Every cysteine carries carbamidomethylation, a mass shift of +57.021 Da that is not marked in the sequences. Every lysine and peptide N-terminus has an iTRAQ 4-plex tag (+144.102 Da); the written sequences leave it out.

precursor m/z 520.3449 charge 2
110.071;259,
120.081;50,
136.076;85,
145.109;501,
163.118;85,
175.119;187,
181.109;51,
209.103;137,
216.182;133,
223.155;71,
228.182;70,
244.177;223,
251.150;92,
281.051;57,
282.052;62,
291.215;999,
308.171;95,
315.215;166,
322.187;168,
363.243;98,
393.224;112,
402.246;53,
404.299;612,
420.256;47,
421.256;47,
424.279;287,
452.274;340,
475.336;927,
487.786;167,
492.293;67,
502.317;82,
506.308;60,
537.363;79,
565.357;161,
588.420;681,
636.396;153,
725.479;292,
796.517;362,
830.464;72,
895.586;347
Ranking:
1. VAHLALK	99%
Calculated mass: 1038.6793 Da | Mass error: -3.9 ppm | Matched intensity: 81% | Organism: Mus musculus | Neutral mass: 1038.675 Da
Peak identities: [(110.071, "imm. H"), (145.109, "whole tag"), (181.109, "int(AH-CO)"), (209.103, "int(AH)"), (216.182, "a1"), (223.155, "int(HL-CO)"), (244.177, "b1"), (251.150, "int(HL)"), (291.215, "y1"), (315.215, "b2"), (322.187, "int(AHL)"), (363.243, "y5²⁺"), (393.224, "int(AHLA)"), (404.299, "y2"), (424.279, "a3"), (452.274, "b3"), (475.336, "y3"), (537.363, "a4"), (565.357, "b4"), (588.420, "y4"), (636.396, "b5"), (725.479, "y5"), (796.517, "y6")]

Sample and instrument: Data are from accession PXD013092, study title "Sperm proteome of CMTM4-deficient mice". The sample was sourced from Mus musculus. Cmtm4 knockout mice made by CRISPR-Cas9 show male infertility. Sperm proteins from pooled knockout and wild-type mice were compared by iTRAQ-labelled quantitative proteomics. Sample conditions: material: sperm; itraq mix: Cmtm4 knockout and wild type. Proteins were cut into peptides with trypsin. The instrument was Q Exactive.